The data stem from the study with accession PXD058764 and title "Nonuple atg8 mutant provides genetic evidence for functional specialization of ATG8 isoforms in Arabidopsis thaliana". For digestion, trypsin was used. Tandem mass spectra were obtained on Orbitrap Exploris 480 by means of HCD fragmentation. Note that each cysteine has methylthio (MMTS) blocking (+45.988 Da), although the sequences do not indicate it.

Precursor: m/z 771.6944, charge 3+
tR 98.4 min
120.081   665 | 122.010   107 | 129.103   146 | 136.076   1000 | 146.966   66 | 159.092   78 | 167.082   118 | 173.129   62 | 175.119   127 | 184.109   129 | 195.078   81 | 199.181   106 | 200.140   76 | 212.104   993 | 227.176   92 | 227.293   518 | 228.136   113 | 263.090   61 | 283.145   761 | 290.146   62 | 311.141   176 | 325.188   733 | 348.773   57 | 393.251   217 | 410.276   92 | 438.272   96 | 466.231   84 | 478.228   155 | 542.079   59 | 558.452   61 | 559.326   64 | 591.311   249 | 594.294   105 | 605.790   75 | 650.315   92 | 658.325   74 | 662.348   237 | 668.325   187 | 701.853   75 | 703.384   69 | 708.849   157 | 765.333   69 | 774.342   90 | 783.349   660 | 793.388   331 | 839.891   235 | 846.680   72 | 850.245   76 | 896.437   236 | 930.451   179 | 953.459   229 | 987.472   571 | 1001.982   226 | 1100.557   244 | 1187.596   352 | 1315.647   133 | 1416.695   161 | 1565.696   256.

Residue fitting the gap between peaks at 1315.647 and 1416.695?
Gap 101.048: threonine (T), residue mass 101.048.

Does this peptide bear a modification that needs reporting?
No modifications to list.

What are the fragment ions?
120.081: immonium F
136.076: immonium Y
175.119: y1
184.109: PN-CO internal
199.181: LI-CO internal
200.140: NL-CO internal
212.104: PN internal
227.176: LI internal
228.136: NL internal
263.090: IC internal
283.145: a2
311.141: b2
325.188: PNL internal
438.272: PNLI internal
478.228: y4
591.311: y5
594.294: y11²⁺
658.325: y12²⁺
662.348: y6
668.325: y18³⁺
708.849: y13²⁺
774.342: y14-H2O²⁺
783.349: y14²⁺
793.388: y7
839.891: y15²⁺
896.437: y16²⁺
930.451: y8
953.459: y17²⁺
987.472: y9
1001.982: y18²⁺
1100.557: y10
1187.596: y11
1315.647: y12
1416.695: y13
1565.696: y14

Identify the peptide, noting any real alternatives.
YFPNLICTQSLGHMAISSER
ID confidence: high, 90%
Runners-up: none close